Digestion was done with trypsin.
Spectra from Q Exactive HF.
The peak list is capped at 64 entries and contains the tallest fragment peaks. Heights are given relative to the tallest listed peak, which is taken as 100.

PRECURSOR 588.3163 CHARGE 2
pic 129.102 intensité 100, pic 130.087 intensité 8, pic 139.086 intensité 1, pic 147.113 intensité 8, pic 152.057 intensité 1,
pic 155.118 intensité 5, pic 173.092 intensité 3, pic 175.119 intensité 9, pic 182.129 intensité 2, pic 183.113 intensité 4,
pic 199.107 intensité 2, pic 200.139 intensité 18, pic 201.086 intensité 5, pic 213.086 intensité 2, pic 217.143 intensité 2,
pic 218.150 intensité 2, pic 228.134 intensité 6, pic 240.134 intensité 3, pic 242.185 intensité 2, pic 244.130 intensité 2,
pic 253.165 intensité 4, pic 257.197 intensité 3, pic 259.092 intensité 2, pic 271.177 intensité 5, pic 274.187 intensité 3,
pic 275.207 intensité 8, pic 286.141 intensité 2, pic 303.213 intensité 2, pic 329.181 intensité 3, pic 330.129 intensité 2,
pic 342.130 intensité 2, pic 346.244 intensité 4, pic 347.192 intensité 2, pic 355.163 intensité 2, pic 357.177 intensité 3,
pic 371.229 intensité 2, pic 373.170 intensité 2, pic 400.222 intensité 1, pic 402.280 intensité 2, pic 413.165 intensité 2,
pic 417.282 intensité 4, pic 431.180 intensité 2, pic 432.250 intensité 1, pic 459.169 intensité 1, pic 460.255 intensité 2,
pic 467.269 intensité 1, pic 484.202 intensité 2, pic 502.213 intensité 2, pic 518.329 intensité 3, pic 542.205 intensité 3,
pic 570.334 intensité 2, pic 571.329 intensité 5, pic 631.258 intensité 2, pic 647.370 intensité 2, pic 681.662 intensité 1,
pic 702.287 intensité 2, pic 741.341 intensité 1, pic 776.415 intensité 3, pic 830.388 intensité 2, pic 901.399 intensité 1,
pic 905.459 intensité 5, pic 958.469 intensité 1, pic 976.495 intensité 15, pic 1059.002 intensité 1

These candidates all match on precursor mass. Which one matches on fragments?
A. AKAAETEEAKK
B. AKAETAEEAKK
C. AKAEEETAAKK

C: AKAEEETAAKK. Matched b and y ions by option: 8 for A, 10 for B and 13 for C.

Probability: 0.99
Fragment assignments: 129.102 = y1-H2O | 130.087 = y1-NH3 | 147.113 = y1 | 182.129 = b2-H2O | 183.113 = b2-NH3 | 200.139 = b2 | 244.130 = internal-TAA | 253.165 = b3-H2O | 257.197 = y2-H2O | 271.177 = b3 | 275.207 = y2 | 329.181 = internal-KAE | 330.129 = internal-AEE | 346.244 = y3 | 373.170 = internal-ETAA | 400.222 = b4 | 417.282 = y4 | 431.180 = internal-EETA | 459.169 = internal-AEEE | 518.329 = y5 | 647.370 = y6 | 741.341 = b7-H2O | 776.415 = y7 | 830.388 = b8 | 905.459 = y8 | 976.495 = y9